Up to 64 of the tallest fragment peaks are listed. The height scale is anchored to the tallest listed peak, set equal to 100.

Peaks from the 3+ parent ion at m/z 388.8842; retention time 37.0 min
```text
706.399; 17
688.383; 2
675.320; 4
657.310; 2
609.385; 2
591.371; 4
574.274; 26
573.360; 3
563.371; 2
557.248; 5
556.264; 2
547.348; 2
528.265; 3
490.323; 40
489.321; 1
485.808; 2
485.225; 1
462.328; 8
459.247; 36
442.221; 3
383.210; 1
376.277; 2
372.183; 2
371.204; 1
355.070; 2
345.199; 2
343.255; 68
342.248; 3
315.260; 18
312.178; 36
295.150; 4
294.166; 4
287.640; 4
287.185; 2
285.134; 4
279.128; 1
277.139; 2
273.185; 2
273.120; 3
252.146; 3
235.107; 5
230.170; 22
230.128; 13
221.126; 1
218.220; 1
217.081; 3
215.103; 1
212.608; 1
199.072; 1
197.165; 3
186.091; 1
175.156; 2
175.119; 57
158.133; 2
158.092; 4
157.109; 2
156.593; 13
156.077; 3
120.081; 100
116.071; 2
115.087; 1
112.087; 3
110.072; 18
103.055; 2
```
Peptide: (tmt)-LFTN(deam)FHR (confidence 99%)
Molecular formula: C52[13C]4H82N13[15N]O13
Theoretical neutral mass: 1163.6290 Da
Backbone bonds with an ion: 6 of 6
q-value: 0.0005
Protein's organism: Rattus norvegicus
Stretches of unproven order: none
Assigned peaks: y1 at 175.119; y2 at 312.178; y2^2+ at 156.593; y3 at 459.247; y3^2+ at 230.128; y4 at 574.274; y4^2+ at 287.640; y5 at 675.320; b1 at 343.255; b2 at 490.323; b3 at 591.371; b4 at 706.399; y1-18 at 157.109; y1-17 at 158.092; y2-18 at 294.166; y2-17 at 295.150; y3-17 at 442.221; y4-18 at 556.264; y4-17 at 557.248; y4-17^2+ at 279.128; y5-18 at 657.310; b3-18 at 573.360; b4-18 at 688.383; a1 at 315.260; a2 at 462.328; a3 at 563.371; precursor-17^3+ at 383.210; int TN(deam)-18 at 199.072; int TN(deam) at 217.081; int FH at 285.134; imm. H at 110.072; imm. R-17 at 112.087; imm. F at 120.081; whole tag at 230.170

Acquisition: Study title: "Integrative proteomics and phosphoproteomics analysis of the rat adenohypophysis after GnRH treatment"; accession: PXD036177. The sample is from Rattus norvegicus. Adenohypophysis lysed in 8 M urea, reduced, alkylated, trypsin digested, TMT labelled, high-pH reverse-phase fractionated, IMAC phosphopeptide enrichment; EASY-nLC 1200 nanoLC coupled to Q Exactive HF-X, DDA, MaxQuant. Recorded for this sample: material: adenohypophysis; multiplexed conditions: negative control and GnRH (gonadorelin) treated. Cleavage enzyme: trypsin. MS/MS fragmentation: HCD.